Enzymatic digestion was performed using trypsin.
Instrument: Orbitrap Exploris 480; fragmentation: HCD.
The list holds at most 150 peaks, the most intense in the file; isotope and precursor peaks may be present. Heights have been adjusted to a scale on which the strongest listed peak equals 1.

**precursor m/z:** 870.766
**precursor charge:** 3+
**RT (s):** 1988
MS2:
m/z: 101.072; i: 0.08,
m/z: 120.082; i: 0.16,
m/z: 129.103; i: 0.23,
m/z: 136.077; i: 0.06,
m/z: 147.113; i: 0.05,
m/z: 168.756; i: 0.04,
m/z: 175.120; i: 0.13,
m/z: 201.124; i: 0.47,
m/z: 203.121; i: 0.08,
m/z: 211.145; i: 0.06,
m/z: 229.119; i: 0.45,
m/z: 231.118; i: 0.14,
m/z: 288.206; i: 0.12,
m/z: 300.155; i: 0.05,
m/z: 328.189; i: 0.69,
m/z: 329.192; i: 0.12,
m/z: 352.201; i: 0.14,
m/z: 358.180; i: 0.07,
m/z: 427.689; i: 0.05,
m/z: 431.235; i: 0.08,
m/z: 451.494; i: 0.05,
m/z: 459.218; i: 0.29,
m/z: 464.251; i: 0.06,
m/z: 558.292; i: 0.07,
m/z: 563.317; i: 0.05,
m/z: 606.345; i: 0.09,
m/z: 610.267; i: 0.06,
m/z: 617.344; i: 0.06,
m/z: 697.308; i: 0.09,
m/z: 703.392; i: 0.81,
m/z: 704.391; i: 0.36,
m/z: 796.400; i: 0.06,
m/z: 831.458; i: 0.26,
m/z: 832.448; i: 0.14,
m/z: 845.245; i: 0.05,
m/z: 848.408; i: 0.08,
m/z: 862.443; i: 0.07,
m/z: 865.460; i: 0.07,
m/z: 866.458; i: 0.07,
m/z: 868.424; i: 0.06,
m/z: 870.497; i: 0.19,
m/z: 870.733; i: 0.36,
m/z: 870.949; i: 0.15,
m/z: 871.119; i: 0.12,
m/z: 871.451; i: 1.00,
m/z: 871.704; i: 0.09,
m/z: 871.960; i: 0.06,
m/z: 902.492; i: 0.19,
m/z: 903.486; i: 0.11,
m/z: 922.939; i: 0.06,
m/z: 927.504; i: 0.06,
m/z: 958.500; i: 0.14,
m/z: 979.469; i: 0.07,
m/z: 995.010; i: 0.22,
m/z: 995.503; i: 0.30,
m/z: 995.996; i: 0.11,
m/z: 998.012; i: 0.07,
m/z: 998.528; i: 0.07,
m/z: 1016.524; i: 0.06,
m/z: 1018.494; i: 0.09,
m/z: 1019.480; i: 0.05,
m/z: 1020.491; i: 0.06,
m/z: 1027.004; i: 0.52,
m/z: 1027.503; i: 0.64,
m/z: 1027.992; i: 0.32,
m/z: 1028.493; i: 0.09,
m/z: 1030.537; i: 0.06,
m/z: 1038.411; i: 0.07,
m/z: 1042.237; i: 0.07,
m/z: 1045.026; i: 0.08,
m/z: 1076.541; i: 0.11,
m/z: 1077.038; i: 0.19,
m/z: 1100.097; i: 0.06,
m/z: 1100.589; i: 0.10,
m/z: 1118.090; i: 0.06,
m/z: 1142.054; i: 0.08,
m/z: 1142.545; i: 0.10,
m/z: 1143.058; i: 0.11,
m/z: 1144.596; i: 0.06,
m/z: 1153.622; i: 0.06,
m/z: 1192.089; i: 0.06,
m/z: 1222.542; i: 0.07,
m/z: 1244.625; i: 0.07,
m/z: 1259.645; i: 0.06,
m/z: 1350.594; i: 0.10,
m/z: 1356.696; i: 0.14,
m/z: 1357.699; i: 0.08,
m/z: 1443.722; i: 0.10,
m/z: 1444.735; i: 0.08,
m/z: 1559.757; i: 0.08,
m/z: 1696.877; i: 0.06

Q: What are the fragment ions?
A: [(175.120, "y1"), (606.345, "y5"), (703.392, "y6"), (352.201, "y6^2"), (831.458, "y7"), (902.492, "y8"), (1144.596, "y10"), (1259.645, "y11"), (1356.696, "y12"), (1443.722, "y13"), (848.408, "y15^2"), (1027.004, "y18^2"), (1076.541, "y19^2"), (1142.054, "y20^2"), (229.119, "b2"), (328.189, "b3"), (558.292, "b5"), (998.528, "y9-17"), (1018.494, "y18-17^2"), (201.124, "a2"), (203.121, "internal VM-28"), (211.145, "internal PL"), (231.118, "internal VM"), (358.180, "internal PLM(+15.99)"), (610.267, "internal PLM(+15.99)HD"), (101.072, "Imm-Q"), (120.082, "Imm-F"), (329.192, "b3 M+1"), (704.391, "y6 M+1"), (1027.503, "y18^2 M+1"), (1077.038, "y19^2 M+1"), (1357.699, "y12 M+1"), (1444.735, "y13 M+1")]

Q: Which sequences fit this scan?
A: DIVMVPLM(+15.99)HDSPDELAQPFGQVR (near certain)

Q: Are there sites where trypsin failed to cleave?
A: Missed cleavages: none.